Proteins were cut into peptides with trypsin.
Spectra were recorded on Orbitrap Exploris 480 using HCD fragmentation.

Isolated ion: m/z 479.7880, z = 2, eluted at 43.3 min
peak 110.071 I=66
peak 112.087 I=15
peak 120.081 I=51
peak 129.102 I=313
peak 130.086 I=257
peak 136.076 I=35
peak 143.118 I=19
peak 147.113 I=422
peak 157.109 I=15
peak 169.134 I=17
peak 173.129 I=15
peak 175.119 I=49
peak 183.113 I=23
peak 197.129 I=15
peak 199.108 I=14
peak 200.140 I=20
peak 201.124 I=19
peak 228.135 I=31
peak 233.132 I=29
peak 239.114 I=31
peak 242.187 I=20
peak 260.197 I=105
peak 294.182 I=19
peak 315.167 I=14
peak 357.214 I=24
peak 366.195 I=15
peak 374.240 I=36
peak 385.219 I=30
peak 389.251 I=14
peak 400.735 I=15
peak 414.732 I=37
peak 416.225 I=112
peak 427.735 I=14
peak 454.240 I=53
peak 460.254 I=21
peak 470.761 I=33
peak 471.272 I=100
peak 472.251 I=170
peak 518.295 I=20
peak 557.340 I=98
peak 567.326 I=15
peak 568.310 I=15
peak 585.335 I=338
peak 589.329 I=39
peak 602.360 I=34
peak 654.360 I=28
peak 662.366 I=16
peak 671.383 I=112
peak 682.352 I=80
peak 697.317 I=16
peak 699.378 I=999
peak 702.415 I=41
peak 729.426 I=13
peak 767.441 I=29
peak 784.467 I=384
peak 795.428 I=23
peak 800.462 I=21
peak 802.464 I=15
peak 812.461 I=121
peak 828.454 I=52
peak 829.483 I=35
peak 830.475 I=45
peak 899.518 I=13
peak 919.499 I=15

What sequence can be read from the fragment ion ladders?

The 2+ precursor at m/z 479.7880 corresponds to a neutral mass of 957.561 Da.

The y ions, taken from the C-terminus, build up from water plus a proton (19.018):
y1 147.113: +128.095 = K
y2 260.197: +113.084 = L/I
y3 374.240: +114.043 = N
y? 802.464: +428.224 = a gap, not read here
Remaining mass between the last y ion and MH+: 156.10 = R

Stepping through the b ions from the N-terminus, beginning from a proton (1.007):
b? 385.219: +384.212 = a gap, not read here
b? 472.251: +87.032 = S
b? 585.335: +113.084 = L/I
b? 699.378: +114.043 = N
b? 812.461: +113.083 = L/I
What is left from the last b ion to MH+ less water: 128.10 = K

Between the cleavages of b 385.219 and y 802.464, by the precursor mass: 228.11 = a gap (could be D + L/I, or E + V, or M + P, in either order)

These singly charged ions give only part of the sequence: R(228.11 Da)SLNLK. L is written for L/I.

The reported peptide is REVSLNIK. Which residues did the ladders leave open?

Gap 228.11 -> EV (228.111)
Its calculated mass is 957.561 Da, and the precursor gives 957.561.

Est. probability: 0.99
Peak assignments: 112.087 is imm R-NH3 | 129.102 is y1-H2O | 130.086 is y1-NH3 | 147.113 is y1 | 173.129 is int SL-CO | 183.113 is int SL-H2O | 200.140 is int LN-CO | 201.124 is int SL | 228.135 is int LN | 242.187 is y2-H2O | 260.197 is y2 | 315.167 is int SLN | 357.214 is y3-NH3 | 374.240 is y3 | 385.219 is b3 | 454.240 is b4-H2O | 471.272 is prec-NH3++ | 472.251 is b4 | 557.340 is a5 | 567.326 is b5-H2O | 568.310 is b5-NH3 | 585.335 is b5 | 671.383 is a6 | 682.352 is b6-NH3 | 699.378 is b6 | 784.467 is a7 | 795.428 is b7-NH3 | 802.464 is y7 | 812.461 is b7